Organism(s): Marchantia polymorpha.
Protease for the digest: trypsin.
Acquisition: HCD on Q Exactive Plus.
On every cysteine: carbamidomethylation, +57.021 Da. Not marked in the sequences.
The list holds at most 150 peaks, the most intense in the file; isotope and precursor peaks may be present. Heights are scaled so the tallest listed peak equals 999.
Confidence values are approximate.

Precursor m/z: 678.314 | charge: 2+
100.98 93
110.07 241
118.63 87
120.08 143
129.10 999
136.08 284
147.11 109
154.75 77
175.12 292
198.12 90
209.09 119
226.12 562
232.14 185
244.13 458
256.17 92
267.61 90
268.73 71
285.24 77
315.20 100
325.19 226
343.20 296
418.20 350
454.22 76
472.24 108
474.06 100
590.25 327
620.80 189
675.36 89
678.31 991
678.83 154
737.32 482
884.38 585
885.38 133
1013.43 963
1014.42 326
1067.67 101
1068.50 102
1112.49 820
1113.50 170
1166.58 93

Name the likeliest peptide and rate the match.
DKVEFFGDGEGR
Confidence: 99%
Alternative assignments: none

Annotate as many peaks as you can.
Imm-F (120.08); y1 (175.12); b2-H2O (226.12); y2 (232.14); b2 (244.13); a3 (315.20); b3-H2O (325.19); b3 (343.20); y4 (418.20); b4-H2O (454.22); b4 (472.24); y6 (590.25); y11++ (620.80); precursor++ (678.31); y7 (737.32); y8 (884.38); y9 (1013.43); y10 (1112.49); y10 M+1 (1113.50)

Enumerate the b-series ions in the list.
b2, b3 and b4.

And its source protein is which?
NmrA-like domain-containing protein (AXG93_1487s1260, A0A176WN54), residues 175 to 186.